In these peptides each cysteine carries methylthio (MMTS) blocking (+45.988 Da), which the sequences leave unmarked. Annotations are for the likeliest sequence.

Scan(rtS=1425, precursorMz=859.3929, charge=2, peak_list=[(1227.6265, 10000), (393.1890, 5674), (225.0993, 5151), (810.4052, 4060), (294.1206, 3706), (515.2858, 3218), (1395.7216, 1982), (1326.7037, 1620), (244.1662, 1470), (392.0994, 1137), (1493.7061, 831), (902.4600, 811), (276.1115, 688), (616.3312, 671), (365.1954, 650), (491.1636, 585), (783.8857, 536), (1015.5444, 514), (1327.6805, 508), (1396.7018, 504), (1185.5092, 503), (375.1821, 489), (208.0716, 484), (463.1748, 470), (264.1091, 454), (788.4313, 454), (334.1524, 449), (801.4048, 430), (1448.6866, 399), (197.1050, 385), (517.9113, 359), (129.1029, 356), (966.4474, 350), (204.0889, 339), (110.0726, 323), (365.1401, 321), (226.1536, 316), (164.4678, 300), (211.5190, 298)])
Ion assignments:
y12: 1227.6265
b4-H3PO4: 393.1890
b2: 225.0993
parent-H3PO4++: 810.4052
b3-H3PO4: 294.1206
y5: 515.2858
y14-H3PO4: 1395.7216
y13: 1326.7037
y2: 244.1662
b3: 392.0994
y14: 1493.7061
y9: 902.4600
y6: 616.3312
b4: 491.1636
y10: 1015.5444
b11-H2O: 1185.5092
a4: 463.1748
a2: 197.1050
y1-H2O: 129.1029
imm(H): 110.0726
y2-H2O: 226.1536
Candidates:
- SHS[+79.9663]VPDLNTATPSSPK (99%)
Modified residues: phosphorylation on S3
Elemental formula: C69H113N20O29P
Calculated mass: 1716.7720 Da
Error: -0.4 ppm
Explained intensity: 85%
Cleavages seen: 8 of 15
Protein match: Low affinity vacuolar monovalent cation/H(+) antiporter (VNX1, P42839)
Position in protein: 108-123
Taxon: Saccharomyces cerevisiae
Precursor neutral mass: 1716.771 Da
Order taken from the database: S1-H2, P5-D6, N8-A10, P12-S14, P15-K16

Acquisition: Source species: Saccharomyces cerevisiae. Experimental condition: material: mitochondria; method: Orbitrap Exploris 480, DDA positive mode. Digestion was done with trypsin.